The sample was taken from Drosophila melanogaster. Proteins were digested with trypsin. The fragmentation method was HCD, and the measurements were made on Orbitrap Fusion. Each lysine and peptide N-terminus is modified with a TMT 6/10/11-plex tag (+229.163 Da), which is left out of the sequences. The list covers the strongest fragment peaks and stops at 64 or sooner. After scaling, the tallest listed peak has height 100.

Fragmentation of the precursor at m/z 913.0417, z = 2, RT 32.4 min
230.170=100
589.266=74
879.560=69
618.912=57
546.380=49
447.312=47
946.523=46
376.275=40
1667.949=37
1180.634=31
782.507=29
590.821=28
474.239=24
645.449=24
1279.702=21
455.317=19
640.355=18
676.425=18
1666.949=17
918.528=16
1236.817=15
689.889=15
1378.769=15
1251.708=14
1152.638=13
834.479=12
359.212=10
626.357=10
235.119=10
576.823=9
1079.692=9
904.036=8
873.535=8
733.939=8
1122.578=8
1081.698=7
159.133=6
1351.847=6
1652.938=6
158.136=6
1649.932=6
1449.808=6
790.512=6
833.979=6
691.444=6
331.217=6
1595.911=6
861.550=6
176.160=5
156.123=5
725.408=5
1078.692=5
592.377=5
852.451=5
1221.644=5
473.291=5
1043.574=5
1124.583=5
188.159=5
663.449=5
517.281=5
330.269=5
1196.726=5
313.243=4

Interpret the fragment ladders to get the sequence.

From precursor m/z 913.0417 and charge 2+, the neutral mass comes to 1824.069 Da.

y ions read from the C-terminal end; the starting point is water plus a proton (19.018):
y1 376.275: +357.257 = K(+229.16)
y2 447.312: +71.037 = A
y3 546.380: +99.068 = V
y4 645.449: +99.069 = V
y5 782.507: +137.058 = H
y6 879.560: +97.053 = P
y7 1236.817: +357.257 = K(+229.16)
y8 1351.847: +115.030 = D
Between the last y ion and the whole peptide (MH+): 473.23 = possibly D + E, after taking off the terminal +229.16 (order not shown)

b ladder from the N-terminus, baseline proton = 1.007:
b1 359.212: +358.205 = E with the terminal +229.16
b2 474.239: +115.027 = D
b3 589.266: +115.027 = D
b4 946.523: +357.257 = K(+229.16)
b5 1043.574: +97.051 = P
b6 1180.634: +137.060 = H
b7 1279.702: +99.068 = V
b8 1378.769: +99.067 = V
b9 1449.808: +71.039 = A
Final b -> MH+ less water: 357.26 = K(+229.16)

The matched peptide is EDDKPHVVAK, calculated mass 1824.071 Da.

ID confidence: secure
Marked peaks:
230.170 → whole tag
589.266 → b_3+
879.560 → y_6+
618.912 → y_7++
546.380 → y_3+
447.312 → y_2+
946.523 → b_4+
376.275 → y_1+
1180.634 → b_6+
782.507 → y_5+
590.821 → b_6++
474.239 → b_2+
645.449 → y_4+
1279.702 → b_7+
455.317 → internal KP
640.355 → b_7++
676.425 → y_8++
918.528 → a_4+
1236.817 → y_7+
689.889 → b_8++
1378.769 → b_8+
1251.708 → a_7+
1152.638 → a_6+
359.212 → b_1+
235.119 → internal PH
904.036 → precursor-H2O++
733.939 → y_9++
1351.847 → y_8+
1449.808 → b_9+
691.444 → internal KPHV
331.217 → a_1+
725.408 → b_9++
592.377 → internal KPH
473.291 → internal DK
1043.574 → b_5+